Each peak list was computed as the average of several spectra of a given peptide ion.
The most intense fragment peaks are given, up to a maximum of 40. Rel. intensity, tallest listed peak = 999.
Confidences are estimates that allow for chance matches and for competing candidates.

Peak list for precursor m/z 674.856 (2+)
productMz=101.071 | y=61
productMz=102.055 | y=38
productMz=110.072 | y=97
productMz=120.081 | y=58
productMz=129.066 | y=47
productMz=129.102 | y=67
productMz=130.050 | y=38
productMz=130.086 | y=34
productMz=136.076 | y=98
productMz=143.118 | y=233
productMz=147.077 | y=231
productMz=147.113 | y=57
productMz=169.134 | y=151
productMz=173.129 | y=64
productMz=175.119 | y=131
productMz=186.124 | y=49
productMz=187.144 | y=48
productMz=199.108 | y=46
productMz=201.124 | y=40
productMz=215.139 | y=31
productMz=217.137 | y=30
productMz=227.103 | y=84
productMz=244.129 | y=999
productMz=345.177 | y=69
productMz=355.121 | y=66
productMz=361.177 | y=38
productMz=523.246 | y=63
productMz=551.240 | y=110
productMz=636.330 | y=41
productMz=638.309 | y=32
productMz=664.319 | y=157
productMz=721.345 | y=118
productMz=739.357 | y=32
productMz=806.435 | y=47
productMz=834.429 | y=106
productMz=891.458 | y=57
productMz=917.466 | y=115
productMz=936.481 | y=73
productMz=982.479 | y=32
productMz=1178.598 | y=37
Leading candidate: AVPVC(cam)GHLGLTPQ
Conf.: 0.99
Modifications: carbamidomethylation on C5
Formula: C59H97N17O17S
Calculated monoisotopic mass: 1347.6969 Da
Share of listed intensity explained: 70%
Bond coverage: 8 of 12
Stretches of unproven order: A1-V2, P3-V4, C5-H7
Fragment matches:
y_1	147.077
y_2	244.129
y_3	345.177
y_9	982.479
y_11	1178.598
b_7	721.345
b_7 2+	361.177
b_8	834.429
b_9	891.458
y_1-H2O	129.066
y_1-NH3	130.050
y_2-NH3	227.103
a_2	143.118
a_8	806.435
internal LT-CO	187.144
internal TP	199.108
internal LT	215.139
internal C(cam)GH	355.121
internal PVC(cam)GH	551.240
internal PVC(cam)GHL	664.319
Imm-Q	101.071
Imm-H	110.072

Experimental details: The sample derives from Escherichia coli. Fragmentation was done with HCD.